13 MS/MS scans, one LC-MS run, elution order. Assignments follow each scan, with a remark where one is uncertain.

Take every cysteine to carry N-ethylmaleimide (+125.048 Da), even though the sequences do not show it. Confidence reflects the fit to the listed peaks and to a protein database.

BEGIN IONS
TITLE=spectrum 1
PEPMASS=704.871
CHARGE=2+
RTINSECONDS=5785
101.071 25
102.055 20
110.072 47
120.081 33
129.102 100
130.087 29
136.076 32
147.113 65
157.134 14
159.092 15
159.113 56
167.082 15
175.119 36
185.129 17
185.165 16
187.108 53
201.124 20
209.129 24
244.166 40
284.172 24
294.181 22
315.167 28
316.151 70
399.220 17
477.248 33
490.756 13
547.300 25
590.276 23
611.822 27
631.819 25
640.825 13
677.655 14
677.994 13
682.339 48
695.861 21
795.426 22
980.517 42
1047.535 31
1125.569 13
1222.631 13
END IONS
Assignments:
y1	147.11
y2	284.17
y6	795.43
y8^2	490.76
y9^2	547.30
y10	1222.63
y10^2	611.82
b2	187.11
b3	316.15
b10	1125.57
b11^2	631.82
y1-H2O	129.10
y1-NH3	130.09
a2	159.11
p-H2O^2	695.86
imm E	102.06
imm H	110.07
imm W	159.09
Best hit: SVEINAAHW(+3.99)IHK
Certainty: good, 85%
PTMs: oxidation to kynurenine on W9; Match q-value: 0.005; Protein: Drosophila dodeca-satellite protein 1 (Dp1, Q9U982); Stretches of unproven order: S1-V2, N5-A6, A7-I10

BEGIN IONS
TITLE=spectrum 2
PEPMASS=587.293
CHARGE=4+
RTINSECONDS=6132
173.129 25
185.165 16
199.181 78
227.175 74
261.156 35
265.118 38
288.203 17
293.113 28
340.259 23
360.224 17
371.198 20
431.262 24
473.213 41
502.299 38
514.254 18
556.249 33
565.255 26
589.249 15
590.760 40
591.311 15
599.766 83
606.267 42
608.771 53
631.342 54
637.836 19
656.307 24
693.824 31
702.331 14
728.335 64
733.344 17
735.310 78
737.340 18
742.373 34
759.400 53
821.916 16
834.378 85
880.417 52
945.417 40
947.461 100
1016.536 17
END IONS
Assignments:
y2	261.16
y3	360.22
y4	431.26
y5	502.30
y6	631.34
y7	759.40
y10	1016.54
b6	589.25
b7	702.33
b9	945.42
b9^2	473.21
b11^2	565.26
b12^2	608.77
b14^2	693.82
b15^2	737.34
y7-NH3	742.37
y7-H2O^2	371.20
b11-H2O^2	556.25
b12-H2O^2	599.77
b13-H2O^2	656.31
b15-H2O^2	728.34
Best hit: HGGEAHINEPSSIGSLQEAAVNK as its M+1 isotope
Certainty: firm, 99%
PTMs: none; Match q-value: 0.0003; Protein: Glutamate synthase [NADH] (Glts, M9NFH8); Stretches of unproven order: H1-H6, N8-E9, P10-S11, N22-K23

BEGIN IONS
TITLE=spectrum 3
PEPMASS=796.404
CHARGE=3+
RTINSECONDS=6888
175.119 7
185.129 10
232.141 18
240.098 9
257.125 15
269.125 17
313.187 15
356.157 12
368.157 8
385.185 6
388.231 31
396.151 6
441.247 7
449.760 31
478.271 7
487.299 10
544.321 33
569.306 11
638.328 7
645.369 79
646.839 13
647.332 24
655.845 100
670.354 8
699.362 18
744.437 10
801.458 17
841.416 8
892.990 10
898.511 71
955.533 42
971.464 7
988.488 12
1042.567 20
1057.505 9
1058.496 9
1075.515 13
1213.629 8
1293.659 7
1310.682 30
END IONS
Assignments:
y1	175.12
y2	232.14
y4	388.23
y5	487.30
y6	544.32
y7	645.37
y8	744.44
y9	801.46
y10	898.51
y10^2	449.76
y11	955.53
y11^2	478.27
y12	1042.57
y14	1213.63
y15	1310.68
y15^2	655.85
y16^2	699.36
b2	185.13
b3	313.19
b4	441.25
b5	569.31
b6	670.35
b8	841.42
b9	988.49
b10	1075.52
y15-NH3	1293.66
y15-H2O^2	646.84
y15-NH3^2	647.33
b9-NH3	971.46
b10-H2O	1057.51
b10-NH3	1058.50
internal-QQ	257.13
internal-PGN	269.13
internal-SPGN	356.16
internal-QQQ	385.19
Best hit: AIQQQTGNFSPGNSGPGVTGVGVGR as its M+2 isotope
Certainty: firm, 99%
PTMs: none; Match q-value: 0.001; Protein: Regulator of nonsense transcripts 1 homolog (Upf1, Q9VYS3); Stretches of unproven order: A1-I2, G7-N8, G12-N13, G22-V23

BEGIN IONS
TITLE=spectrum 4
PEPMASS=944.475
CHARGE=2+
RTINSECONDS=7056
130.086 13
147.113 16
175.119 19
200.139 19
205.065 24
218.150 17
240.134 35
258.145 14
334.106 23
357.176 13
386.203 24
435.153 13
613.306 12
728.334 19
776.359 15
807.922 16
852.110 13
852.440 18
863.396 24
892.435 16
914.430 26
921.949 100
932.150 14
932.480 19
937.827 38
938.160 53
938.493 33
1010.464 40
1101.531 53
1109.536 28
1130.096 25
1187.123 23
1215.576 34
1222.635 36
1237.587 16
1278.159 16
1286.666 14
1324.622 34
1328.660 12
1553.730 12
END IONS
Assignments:
y1	147.11
y5	613.31
y6	728.33
y9	1101.53
y10	1215.58
y11	1328.66
y1-NH3	130.09
y13-H2O	1553.73
Best hit: TTIDQLNPYLDSHQNK as its M+1 isotope
Certainty: good, 90%
PTMs: none; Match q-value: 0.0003; Protein: RE59932p (Dmel\CG12121, Q9W366); Stretches of unproven order: T1-Q5, P8-L10, S12-N15

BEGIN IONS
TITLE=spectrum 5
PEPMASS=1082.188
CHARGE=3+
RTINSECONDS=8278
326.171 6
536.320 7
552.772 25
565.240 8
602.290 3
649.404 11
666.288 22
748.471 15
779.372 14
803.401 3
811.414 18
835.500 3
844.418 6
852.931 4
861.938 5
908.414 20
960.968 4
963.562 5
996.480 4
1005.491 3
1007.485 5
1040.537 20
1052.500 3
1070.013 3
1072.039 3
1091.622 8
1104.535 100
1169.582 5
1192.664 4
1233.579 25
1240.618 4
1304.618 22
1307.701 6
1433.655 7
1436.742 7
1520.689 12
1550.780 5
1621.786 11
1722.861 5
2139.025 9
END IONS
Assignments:
y4	565.24
y5	666.29
y6	779.37
y7	908.41
y8	1007.49
y9	1104.54
y9^2	552.77
y10	1233.58
y11	1304.62
y12	1433.66
y13	1520.69
b5	536.32
b6	649.40
b7	748.47
b8	835.50
b9	963.56
b10	1091.62
b11	1192.66
b12	1307.70
b13	1436.74
b14	1550.78
b15^2	811.41
b16	1722.86
b16^2	861.94
b19^2	1005.49
b20	2139.03
b20^2	1070.01
y5-CH4SO	602.29
y7-CH4SO	844.42
y9-CH4SO	1040.54
y10-CH4SO	1169.58
y11-CH4SO	1240.62
b16-H2O^2	852.93
b18-H2O^2	960.97
b19-H2O^2	996.48
p^2	1621.79
internal-EPV	326.17
Best hit: VLSVHIVSQQTDENATSEAEPVEITNM(+15.99)ER as its M+2 isotope
Certainty: firm, 99%
PTMs: oxidation on M27; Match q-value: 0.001; Protein: Insulin-degrading enzyme (Ide, P22817); Stretches of unproven order: V1-H5, N26-R29

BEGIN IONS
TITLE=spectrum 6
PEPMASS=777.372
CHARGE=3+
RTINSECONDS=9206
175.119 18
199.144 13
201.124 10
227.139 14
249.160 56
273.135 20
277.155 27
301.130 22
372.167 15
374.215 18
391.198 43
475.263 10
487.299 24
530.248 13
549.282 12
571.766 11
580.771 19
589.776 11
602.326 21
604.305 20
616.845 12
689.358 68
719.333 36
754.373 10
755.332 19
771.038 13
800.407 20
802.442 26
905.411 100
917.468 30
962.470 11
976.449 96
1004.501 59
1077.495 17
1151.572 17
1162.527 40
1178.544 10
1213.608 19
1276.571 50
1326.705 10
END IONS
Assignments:
y1	175.12
y4	374.22
y5	487.30
y6	602.33
y7	689.36
y8	802.44
y9	917.47
y10	1004.50
y11	1151.57
b8	962.47
b9	1077.50
b10	1178.54
b10^2	589.78
b9-H2O^2	530.25
b10-H2O^2	580.77
b13-H2O^2	755.33
p-H2O^3	771.04
Best hit: QQGRYESIDTFSDISDLGAAR as its M+1 isotope
Certainty: firm, 99%
PTMs: none; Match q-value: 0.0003; Protein: GH16847p (Tbc1d8-9, Q9VP46); Stretches of unproven order: Q1-I8, G18-A20

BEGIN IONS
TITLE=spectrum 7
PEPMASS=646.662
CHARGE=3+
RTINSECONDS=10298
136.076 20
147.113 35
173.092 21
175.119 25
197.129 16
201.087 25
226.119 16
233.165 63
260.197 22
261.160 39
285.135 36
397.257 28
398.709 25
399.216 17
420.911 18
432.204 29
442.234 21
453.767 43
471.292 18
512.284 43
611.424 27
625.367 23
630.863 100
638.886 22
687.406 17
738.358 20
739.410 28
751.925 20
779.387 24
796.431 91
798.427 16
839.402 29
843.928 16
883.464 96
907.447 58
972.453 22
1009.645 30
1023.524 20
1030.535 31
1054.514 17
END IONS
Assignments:
y1	147.11
y2	260.20
y3	397.26
y4	512.28
y5	625.37
y6	739.41
y7	796.43
y8	883.46
y8^2	442.23
y9	1030.54
b2	261.16
b6	779.39
b7	907.45
b8	1054.51
b14^2	839.40
a2	233.17
internal-FH	285.14
internal-FFH	432.20
Best hit: LFFHFSQFSGNIDHLK as its M+1 isotope
Certainty: firm, 99%
PTMs: none; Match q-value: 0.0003; Stretches of unproven order: L1-F2, F3-S6

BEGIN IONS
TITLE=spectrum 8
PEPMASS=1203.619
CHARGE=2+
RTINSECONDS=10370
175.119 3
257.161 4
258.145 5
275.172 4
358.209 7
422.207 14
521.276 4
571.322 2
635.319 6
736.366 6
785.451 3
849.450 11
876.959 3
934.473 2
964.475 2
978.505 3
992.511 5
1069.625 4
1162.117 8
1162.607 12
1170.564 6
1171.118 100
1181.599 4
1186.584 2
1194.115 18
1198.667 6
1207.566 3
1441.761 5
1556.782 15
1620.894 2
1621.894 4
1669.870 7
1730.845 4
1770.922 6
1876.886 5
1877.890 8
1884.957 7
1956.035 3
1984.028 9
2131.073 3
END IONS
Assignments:
y2	275.17
y3	422.21
y4	521.28
y5	635.32
y6	736.37
y7	849.45
y8	964.48
y10	1207.57
b9	1069.63
b10	1198.67
b12	1441.76
b13	1556.78
b14	1669.87
b15	1770.92
b16	1884.96
b17	1984.03
b17^2	992.51
b18	2131.07
y2-H2O	257.16
y2-NH3	258.15
y3-CH4SO	358.21
y5-CH4SO	571.32
y7-CH4SO	785.45
b15-H2O^2	876.96
b16-NH3^2	934.47
a17	1956.04
p-CH4SO^2	1171.12
p-H2O^2	1194.12
Best hit: ELLTIIRETENEDLTNVM(+15.99)QK as its M+1 isotope
Certainty: good, 90%
PTMs: oxidation on M18; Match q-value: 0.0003; Protein: GH01576p (msk, Q86NK4); Stretches of unproven order: E1-T9, N11-E12, Q19-K20

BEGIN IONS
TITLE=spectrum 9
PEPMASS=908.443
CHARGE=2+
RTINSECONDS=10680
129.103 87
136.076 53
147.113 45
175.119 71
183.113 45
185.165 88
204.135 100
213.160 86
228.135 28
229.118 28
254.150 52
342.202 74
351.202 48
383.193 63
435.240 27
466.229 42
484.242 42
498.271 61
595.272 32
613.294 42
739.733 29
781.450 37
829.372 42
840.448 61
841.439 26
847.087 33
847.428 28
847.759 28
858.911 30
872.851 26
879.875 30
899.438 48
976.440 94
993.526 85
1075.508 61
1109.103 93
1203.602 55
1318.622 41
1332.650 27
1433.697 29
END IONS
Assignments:
y1	147.11
y2	204.14
y3	351.20
y4	498.27
y7	829.37
y8	976.44
y9	1075.51
y11	1332.65
y12	1433.70
b2	183.11
b3	254.15
b4	383.19
b5	484.24
b8	840.45
b12	1318.62
y1-H2O	129.10
b5-H2O	466.23
b6-H2O	595.27
p-H2O^2	899.44
Best hit: (+26.02)-VGAETEKVFSEDFFGK
Certainty: fair, 65%

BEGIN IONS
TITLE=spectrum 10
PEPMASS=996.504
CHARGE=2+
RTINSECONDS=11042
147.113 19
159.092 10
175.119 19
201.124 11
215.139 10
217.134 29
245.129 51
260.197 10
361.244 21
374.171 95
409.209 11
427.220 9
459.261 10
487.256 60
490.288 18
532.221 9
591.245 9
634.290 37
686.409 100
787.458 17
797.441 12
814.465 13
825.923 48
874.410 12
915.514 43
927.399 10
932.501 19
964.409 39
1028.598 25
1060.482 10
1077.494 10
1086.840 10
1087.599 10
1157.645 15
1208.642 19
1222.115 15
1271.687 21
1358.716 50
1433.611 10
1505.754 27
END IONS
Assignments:
y1	147.11
y2	260.20
y3	361.24
y4	490.29
y6	686.41
y7	814.47
y8	915.51
y9	1028.60
y10	1157.65
y11	1271.69
y12	1358.72
y13	1505.75
b2	245.13
b3	374.17
b4	487.26
b5	634.29
b8	964.41
b9	1077.49
y7-NH3	797.44
a2	217.13
a4	459.26
internal-IT	215.14
internal-PVET	427.22
Best hit: (+26.02)-FAELM(+15.99)SNEITQPVETIK
Certainty: good, 90%
PTMs: an acetaldehyde adduct on the N-terminus and oxidation on M5; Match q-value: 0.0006; Stretches of unproven order: F1-A2, P12-V13

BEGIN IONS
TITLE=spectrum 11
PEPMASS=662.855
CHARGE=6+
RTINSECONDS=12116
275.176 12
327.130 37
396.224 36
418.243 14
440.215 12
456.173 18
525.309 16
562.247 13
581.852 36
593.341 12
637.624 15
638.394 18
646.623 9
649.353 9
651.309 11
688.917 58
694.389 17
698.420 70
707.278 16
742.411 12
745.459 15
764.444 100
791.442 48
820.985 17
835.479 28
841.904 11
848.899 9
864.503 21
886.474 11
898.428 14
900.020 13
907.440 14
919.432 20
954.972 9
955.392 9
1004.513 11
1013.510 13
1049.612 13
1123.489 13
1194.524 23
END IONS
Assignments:
y6	698.42
y7	835.48
y7^2	418.24
y9	1049.61
y9^2	525.31
y10^2	581.85
y11^2	638.39
y12^2	688.92
y13^2	745.46
b8	919.43
b18^2	1013.51
b17-H2O^2	954.97
b18-H2O^2	1004.51
internal-PND	327.13
internal-PNDE	456.17
Best hit: IVYAYGHDPPPIEHHLSVPNDEITLLTLHPLELAR as its M+2 isotope
Certainty: good, 90%
PTMs: none; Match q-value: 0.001; Stretches of unproven order: I1-D8, P9-V18, P19-E22, T27-L28, P30-R35

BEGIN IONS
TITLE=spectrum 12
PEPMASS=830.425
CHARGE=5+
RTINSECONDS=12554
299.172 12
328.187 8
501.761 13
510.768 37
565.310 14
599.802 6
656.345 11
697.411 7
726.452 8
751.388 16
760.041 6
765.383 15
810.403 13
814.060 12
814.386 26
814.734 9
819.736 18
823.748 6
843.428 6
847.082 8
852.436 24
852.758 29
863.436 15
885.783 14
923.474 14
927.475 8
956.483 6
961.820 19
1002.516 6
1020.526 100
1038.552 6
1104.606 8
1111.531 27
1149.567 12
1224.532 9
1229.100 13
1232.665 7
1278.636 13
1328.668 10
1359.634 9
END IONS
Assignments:
y4	565.31
y5	751.39
y6	852.44
y7	923.47
y8	1020.53
y8^2	510.77
y9	1149.57
b9^2	599.80
b10^2	656.35
b14^2	863.44
b19^3	765.38
b20^2	1229.10
b20^3	819.74
b21^2	1278.64
b21^3	852.76
b22^3	885.78
b24^3	961.82
y8-H2O	1002.52
y8-H2O^2	501.76
internal-VLD	328.19
Best hit: KRDQIEWNQISNNVKPDNNYVVLDLEPATWYNLR as its M+3 isotope
Certainty: good, 90%
PTMs: none; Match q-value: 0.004; Protein: Cell adhesion molecule Dscam1 (Dscam1, Q0E9H9); Stretches of unproven order: K1-Q9, S11-V14, K15-N19, L23-D24, Y31-R34

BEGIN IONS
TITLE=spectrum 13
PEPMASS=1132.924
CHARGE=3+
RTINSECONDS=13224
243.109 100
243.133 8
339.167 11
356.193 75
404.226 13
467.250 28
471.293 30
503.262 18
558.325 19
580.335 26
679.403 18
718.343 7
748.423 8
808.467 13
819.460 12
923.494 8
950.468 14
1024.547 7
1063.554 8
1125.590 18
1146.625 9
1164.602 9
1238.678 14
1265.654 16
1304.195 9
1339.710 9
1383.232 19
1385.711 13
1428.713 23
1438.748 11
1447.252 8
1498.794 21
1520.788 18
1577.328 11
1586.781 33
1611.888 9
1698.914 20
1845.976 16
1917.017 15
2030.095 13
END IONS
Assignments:
y4	471.29
y5	558.33
y7	808.47
y8	923.49
y9	1024.55
y10	1125.59
y11	1238.68
y12	1385.71
y13	1498.79
y14	1611.89
y15	1698.91
y16	1845.98
y17	1917.02
y18	2030.10
y20^2	1146.63
y23^2	1304.20
y24^2	1339.71
y25^2	1383.23
y26^2	1447.25
y27^2	1520.79
y28^2	1577.33
b2	243.11
b3	356.19
b4	503.26
y26-NH3^2	1438.75
b3-NH3	339.17
Best hit: NQLFQSADTVYVLAFSIIM(+15.99)LTTDLHSPQVK as its M+1 isotope
Certainty: firm, 99%
PTMs: oxidation on M19; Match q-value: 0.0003; Protein: LD29171p (Sec71, Q9VJW1); Stretches of unproven order: N1-Q2, D8-V10, Y11-V12, L24-H25, P27-K30

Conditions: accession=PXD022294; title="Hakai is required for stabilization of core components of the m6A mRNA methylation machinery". The sample was sourced from Drosophila melanogaster. Cleavage enzyme: trypsin. The peptide ions were fragmented by HCD; the mass spectrometer was Q Exactive Plus.